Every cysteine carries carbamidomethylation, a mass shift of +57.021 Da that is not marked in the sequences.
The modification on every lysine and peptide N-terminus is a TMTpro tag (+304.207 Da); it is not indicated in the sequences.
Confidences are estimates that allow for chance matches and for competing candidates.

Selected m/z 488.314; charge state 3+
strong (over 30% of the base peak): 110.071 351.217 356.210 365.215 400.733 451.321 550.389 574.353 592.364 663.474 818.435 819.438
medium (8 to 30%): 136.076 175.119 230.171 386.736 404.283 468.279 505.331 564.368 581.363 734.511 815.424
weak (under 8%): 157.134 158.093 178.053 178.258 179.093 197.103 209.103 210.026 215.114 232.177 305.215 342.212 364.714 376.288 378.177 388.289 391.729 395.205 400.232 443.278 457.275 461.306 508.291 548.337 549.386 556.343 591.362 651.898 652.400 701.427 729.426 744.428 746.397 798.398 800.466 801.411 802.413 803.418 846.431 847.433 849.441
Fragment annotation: 451.321 [y1 +K]; 550.389 [y2 +V]; 663.474 [y3 +I]; 734.511 [y4 +A]; 404.283 [b1 +V]; 505.331 [b2 +T]; 592.364 [b3 +S]; 729.426 [b4 +H]; 365.215 [b4²⁺]; 800.466 [b5 +A]; 400.733 [b5²⁺]; 457.275 [b6²⁺ +I]; 574.353 [b3-H2O]; 356.210 [b4-H2O²⁺]; 391.729 [b5-H2O²⁺]; 376.288 [a1]; 564.368 [a3]; 701.427 [a4]; 209.103 [internal HA]; 110.071 [Imm-H]; 305.215 [cleaved tag]
Candidate peptides:
1) VTSHAIVK (very strong, 99%)
Mods: only the fixed ones; Chemical formula: C54[13C]14H117N13[15N]4O17; Matched intensity: 65%; Bonds covered: 7 of 7; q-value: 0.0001; Source protein: Neurofilament medium polypeptide (Nefm, P08553); Position in protein: 835-842; Protein's organism: Mus musculus; Measured neutral mass: 1461.920 Da; Order not shown by the fragments: none

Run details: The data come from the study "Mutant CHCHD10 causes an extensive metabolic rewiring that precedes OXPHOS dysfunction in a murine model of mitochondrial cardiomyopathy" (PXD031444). Sample: Mus musculus. The digesting enzyme was trypsin. The spectra come from Orbitrap Fusion Lumos, and fragmentation was by HCD.